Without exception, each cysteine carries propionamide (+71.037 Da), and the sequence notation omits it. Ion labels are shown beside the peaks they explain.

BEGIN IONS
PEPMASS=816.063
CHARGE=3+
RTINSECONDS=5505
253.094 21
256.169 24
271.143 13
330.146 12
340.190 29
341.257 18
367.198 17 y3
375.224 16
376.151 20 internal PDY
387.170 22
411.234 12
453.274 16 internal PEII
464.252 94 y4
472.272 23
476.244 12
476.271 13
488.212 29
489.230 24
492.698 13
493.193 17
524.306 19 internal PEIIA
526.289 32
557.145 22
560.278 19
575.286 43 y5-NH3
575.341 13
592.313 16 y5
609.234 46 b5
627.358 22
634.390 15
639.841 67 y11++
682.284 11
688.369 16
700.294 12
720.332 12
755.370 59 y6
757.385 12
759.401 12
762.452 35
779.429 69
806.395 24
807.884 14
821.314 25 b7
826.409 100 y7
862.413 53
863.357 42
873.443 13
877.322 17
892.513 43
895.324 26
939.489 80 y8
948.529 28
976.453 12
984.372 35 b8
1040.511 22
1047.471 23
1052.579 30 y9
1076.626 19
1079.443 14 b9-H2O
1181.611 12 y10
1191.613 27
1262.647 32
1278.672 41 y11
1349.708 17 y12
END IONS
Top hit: (+27.99)-TFCGTPDYIAPEIIAYQPYGK (75%); alternatively T(+27.99)FCGTPDYIAPEIIAYQPYGK (5%); alternatively TFCGT(+27.99)PDYIAPEIIAYQPYGK (5%)
The doubt is over which residue is modified.
Neutral mass: 2445.167 Da

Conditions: Derived from Homo sapiens. Sample conditions: material: cerebral cortex; clinical group: chronic traumatic encephalopathy; extract: sarkosyl-insoluble fraction. The digestion used trypsin. What were the spectra measured on? timsTOF Pro.